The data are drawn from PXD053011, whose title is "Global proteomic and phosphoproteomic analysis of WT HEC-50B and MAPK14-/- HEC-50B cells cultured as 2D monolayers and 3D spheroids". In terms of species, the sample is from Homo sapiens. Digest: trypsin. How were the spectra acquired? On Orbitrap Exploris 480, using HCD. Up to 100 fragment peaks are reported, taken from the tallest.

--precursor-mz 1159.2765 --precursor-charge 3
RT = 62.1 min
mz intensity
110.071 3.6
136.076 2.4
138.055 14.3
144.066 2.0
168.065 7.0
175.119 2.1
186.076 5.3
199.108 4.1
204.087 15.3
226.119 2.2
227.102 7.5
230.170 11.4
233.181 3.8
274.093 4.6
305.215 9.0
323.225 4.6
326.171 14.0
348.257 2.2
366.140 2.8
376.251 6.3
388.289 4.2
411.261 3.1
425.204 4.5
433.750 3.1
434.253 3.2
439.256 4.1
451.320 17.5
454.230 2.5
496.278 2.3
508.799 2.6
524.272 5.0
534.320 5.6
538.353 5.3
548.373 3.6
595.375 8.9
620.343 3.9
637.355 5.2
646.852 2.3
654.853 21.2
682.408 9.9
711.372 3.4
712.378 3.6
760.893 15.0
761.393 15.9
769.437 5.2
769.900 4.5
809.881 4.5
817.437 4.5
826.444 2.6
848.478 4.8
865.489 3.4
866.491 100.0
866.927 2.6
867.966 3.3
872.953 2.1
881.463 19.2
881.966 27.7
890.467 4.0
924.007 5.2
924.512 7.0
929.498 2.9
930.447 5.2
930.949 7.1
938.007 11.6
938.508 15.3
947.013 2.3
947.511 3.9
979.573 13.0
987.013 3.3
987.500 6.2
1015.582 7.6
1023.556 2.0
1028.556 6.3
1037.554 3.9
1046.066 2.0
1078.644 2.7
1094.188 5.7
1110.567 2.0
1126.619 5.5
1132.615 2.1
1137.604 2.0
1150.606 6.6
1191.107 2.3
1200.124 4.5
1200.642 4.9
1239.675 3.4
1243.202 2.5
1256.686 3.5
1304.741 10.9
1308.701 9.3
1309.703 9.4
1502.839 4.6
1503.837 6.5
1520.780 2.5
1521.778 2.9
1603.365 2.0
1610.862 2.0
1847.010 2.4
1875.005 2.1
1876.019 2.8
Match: [+304.2071]-EEQPAC[+57.0215]SQPSLPLTLPSPSHQLQQLMVR, probability 50%
Measured neutral mass: 3474.808 Da
Peak assignments: 761.39 -> y(13)^2+ isotope | 760.89 -> y(13)^2+ | 305.22 -> intact tag | 1015.58 -> y(8) | 924.51 -> y(16)^2+ | 817.44 -> y(14)^2+ | 620.34 -> y(10)^2+ | 712.38 -> y(12)^2+ | 110.07 -> immonium H | 1239.68 -> y(10) | 867.97 -> y(15)^2+ | 434.25 -> b(1) | 1521.78 -> y(27)^2+ | 1520.78 -> y(13) | 175.12 -> y(1)